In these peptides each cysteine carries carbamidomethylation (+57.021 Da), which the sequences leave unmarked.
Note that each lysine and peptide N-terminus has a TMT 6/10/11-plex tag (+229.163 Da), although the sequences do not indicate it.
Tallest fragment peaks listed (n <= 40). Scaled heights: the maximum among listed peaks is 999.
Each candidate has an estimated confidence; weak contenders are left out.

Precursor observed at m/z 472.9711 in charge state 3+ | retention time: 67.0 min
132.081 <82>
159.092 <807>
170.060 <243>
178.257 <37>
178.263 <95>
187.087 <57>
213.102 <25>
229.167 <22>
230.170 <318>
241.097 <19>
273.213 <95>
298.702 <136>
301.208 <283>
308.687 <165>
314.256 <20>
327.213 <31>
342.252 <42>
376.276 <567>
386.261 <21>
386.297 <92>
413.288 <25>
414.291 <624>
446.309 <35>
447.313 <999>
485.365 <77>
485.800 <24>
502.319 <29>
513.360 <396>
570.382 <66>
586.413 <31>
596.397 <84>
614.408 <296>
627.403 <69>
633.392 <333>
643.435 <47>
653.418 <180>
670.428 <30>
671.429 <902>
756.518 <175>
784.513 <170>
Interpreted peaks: y1+ +K 376.276; y2+ +A 447.313; y3+ +W 633.392; b1+ +A 301.208; b2+ +L 414.291; b3+ +V 513.360; b4+ +T 614.408; b5+ +G 671.429; b6+ +L 784.513; y3-NH3++ 308.687; b4-H2O+ 596.397; b5-H2O+ 653.418; a1+ 273.213; a2+ 386.297; a3+ 485.365; a4+ 586.413; a5+ 643.435; a6+ 756.518; Imm-W 159.092; intact tag 230.170
Sequences that fit:
1) ALVTGLWAK [very high, 99%]
Calculated monoisotopic mass: 1415.8906 Da
Matched intensity: 86%
Bond coverage: 8 of 8
Protein: Beta major globin chain isoform X2 (Hbb, A0A3L7HXR2)
Location: 10-18
Protein's organism: Cricetulus griseus
Measured neutral mass: 1415.891 Da

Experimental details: In terms of species, the sample is from Cricetulus griseus. Experimental condition: tmt channels: CHO-K1-IgG cells, CHL-YN-IgG cells, lung tissue (triplicates); fraction: 23. For digestion, trypsin was used. The instrument in this experiment was Orbitrap Fusion Lumos; ions were fragmented by HCD.